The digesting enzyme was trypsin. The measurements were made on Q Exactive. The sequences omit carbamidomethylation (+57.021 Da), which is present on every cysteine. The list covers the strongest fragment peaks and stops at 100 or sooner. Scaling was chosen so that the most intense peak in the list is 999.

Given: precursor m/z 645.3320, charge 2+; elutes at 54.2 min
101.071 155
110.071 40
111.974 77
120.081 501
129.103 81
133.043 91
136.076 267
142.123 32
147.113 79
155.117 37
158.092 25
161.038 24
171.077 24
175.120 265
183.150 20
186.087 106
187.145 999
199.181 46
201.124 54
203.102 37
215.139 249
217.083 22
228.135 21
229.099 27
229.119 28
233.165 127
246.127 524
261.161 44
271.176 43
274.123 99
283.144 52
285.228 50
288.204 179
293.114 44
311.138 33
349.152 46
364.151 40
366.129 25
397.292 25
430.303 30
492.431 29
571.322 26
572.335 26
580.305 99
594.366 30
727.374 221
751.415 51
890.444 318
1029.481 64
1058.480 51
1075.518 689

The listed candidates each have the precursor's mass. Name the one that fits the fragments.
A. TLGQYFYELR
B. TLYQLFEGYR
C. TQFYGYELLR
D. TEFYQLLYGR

A = TLGQYFYELR. Matched b and y ions by option: 7 for A, 3 for B, 2 for C and 1 for D.

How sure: very strong, 99%
Fragment assignments:
- 101.071: imm. Q
- 120.081: imm. F
- 136.076: imm. Y
- 158.092: y(1)-NH3
- 175.120: y(1)
- 186.087: internal GQ
- 187.145: a(2)
- 215.139: b(2)
- 271.176: y(2)-NH3
- 283.144: internal YF-CO
- 288.204: y(2)
- 293.114: internal YE
- 311.138: internal YF
- 349.152: internal GQY
- 580.305: y(4)
- 727.374: y(5)
- 890.444: y(6)
- 1075.518: y(8)